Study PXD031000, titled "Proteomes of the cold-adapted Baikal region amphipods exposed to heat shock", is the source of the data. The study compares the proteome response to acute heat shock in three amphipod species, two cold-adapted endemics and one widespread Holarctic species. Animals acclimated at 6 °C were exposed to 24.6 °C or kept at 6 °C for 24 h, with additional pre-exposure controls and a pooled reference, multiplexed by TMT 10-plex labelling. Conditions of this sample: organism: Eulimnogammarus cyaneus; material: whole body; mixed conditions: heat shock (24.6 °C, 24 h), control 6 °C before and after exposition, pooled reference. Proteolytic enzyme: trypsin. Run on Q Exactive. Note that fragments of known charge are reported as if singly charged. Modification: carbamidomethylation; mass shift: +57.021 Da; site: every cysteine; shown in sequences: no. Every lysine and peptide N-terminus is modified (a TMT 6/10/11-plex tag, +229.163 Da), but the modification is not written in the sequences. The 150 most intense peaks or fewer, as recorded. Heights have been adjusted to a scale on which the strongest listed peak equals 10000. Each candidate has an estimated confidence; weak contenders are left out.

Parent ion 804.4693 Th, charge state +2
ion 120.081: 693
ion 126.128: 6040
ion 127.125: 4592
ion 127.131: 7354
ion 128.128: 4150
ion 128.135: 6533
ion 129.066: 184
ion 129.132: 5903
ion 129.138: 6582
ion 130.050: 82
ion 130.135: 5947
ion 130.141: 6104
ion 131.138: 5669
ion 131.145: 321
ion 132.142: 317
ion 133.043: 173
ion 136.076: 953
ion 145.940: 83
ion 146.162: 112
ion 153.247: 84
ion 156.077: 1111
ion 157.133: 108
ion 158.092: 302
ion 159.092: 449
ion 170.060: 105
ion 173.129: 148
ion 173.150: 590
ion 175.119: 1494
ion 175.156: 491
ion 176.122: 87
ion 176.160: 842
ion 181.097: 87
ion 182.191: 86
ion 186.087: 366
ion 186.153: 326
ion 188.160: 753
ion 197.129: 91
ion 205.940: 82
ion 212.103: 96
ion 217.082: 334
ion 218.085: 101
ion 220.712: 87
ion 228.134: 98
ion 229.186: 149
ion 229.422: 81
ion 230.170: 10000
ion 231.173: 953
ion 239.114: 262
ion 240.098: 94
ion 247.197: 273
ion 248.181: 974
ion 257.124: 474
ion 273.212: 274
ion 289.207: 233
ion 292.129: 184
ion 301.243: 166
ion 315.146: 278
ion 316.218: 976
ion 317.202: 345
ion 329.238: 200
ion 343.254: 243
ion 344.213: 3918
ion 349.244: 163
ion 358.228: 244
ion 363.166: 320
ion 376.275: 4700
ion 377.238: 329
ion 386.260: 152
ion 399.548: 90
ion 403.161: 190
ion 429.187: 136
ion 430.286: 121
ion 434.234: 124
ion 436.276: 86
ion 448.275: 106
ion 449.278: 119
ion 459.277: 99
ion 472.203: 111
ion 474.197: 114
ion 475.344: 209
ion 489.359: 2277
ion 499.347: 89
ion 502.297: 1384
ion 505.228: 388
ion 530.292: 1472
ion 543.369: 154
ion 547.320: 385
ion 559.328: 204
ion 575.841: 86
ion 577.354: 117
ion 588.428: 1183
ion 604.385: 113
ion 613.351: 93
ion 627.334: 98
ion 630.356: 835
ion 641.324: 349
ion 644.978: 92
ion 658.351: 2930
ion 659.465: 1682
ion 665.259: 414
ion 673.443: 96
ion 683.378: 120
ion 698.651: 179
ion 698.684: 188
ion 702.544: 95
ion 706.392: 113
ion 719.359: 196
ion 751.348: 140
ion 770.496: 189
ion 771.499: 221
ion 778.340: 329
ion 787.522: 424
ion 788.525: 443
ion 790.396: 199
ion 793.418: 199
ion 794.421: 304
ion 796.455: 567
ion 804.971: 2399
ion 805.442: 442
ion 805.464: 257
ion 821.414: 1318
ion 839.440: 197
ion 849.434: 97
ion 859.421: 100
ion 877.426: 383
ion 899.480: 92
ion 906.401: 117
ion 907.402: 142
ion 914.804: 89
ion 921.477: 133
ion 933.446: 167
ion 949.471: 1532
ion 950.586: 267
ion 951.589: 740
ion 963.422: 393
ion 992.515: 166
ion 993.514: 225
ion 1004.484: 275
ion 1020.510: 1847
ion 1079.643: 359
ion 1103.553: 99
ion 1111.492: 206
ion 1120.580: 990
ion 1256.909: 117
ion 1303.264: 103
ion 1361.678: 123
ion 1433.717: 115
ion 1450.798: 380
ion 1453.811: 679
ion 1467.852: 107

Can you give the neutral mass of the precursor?
The value is 1606.924 Da, the product of (m/z − 1.00728) and 2.

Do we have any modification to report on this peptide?
Negative.

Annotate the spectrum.
376.275: y(1) +K, 489.359: y(2) +I, 588.428: y(3) +V, 659.465: y(4) +A, 787.522: y(5) +Q, 950.586: y(6) +Y, 344.213: b(1) +N, 530.292: b(2) +W, 658.351: b(3) +Q, 821.414: b(4) +Y, 949.471: b(5) +Q, 1020.510: b(6) +A, 770.496: y(5)-NH3, 641.324: b(3)-NH3, 316.218: a(1), 502.297: a(2), 630.356: a(3), 793.418: a(4), 921.477: a(5), 992.515: a(6), 292.129: int(QY), 315.146: int(WQ), 363.166: int(YQA), 136.076: Y immonium, 159.092: W immonium, 230.170: intact tag, 126.128: reporter, 127.125: reporter, 127.131: reporter, 128.128: reporter, 128.135: reporter, 129.132: reporter, 129.138: reporter, 130.135: reporter, 130.141: reporter, 131.138: reporter, 131.145: reporter, 132.142: reporter+i, 231.173: intact tag+i

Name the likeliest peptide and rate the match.
1) NWQYQAVIK (very strong)

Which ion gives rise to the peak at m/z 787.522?
Peak m/z 787.522 -> y(5): the last 5 residues (QAVIK), charge 1+.

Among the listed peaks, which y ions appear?
y1, y2, y3, y4, y5 and y6.